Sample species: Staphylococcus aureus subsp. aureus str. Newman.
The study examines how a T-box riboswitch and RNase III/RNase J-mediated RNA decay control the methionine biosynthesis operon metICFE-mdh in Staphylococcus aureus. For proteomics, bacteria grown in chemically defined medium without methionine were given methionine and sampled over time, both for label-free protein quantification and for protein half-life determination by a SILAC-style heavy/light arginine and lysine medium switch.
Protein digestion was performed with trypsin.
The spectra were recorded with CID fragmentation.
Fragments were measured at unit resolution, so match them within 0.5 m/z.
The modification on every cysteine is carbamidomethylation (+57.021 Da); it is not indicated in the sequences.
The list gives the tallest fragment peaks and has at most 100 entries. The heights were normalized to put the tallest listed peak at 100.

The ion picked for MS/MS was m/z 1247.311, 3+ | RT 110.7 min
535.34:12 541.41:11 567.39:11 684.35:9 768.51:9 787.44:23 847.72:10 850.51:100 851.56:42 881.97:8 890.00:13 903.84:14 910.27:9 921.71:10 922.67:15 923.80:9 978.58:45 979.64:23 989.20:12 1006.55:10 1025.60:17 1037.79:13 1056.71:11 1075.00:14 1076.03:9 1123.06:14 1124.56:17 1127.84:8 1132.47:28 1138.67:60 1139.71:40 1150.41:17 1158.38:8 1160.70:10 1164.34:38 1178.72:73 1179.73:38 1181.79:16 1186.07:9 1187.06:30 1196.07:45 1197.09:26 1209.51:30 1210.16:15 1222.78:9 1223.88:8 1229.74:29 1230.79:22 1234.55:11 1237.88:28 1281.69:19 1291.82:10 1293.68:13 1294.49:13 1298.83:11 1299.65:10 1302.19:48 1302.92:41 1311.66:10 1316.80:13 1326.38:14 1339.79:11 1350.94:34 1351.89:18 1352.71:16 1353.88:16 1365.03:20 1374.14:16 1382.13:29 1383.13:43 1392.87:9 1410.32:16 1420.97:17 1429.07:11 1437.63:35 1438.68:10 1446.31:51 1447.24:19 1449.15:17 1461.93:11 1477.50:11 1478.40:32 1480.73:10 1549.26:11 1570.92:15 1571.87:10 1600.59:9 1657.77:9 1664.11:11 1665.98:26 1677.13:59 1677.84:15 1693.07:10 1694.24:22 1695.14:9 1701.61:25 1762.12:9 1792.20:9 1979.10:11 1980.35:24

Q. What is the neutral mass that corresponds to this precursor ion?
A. A neutral mass of 3738.911 Da follows from (m/z − 1.00728) × 3.

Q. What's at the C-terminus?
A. K (lysine).

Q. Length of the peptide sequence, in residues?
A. Peptide length = 35 residues.

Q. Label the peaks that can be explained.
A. y8+ = 850.51, y10+ = 978.58, y11+ = 1138.67, y12+ = 1237.88, y13+ = 1350.94, y16+ = 1693.07, y19+ = 1979.10, y28++ = 1477.50, b7+ = 787.44, b11+ = 1222.78, b16+ = 1762.12, b17++ = 910.27, b20++ = 1075.00, b24++ = 1302.19, b25++ = 1382.13, b26++ = 1410.32, y9+ or b25+++ = 921.71, b22++ or b34+++ = 1196.07, y8+ M+1 = 851.56, y10+ M+1 = 979.64, y11+ M+1 = 1139.71, b11+ M+1 = 1223.88, y13+ M+1 = 1351.89

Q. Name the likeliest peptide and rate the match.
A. DK(+8)HPDADK(+8)LSVLNVNVGNDTLQIVCGAPNVEAGQK(+8) (0.99)

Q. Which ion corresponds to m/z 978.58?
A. The signal at m/z 978.58 is annotated y10+: the last 10 residues (GAPNVEAGQK), charge 1+.

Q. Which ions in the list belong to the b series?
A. b7, b11, b16, b17, b20, b24, b25 and b26.

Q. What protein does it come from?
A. Uncharacterized protein (NWMN_1635, A0A0H3KDC8), residues 102 to 136.

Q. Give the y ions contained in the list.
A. y8, y10, y11, y12, y13, y16, y19 and y28.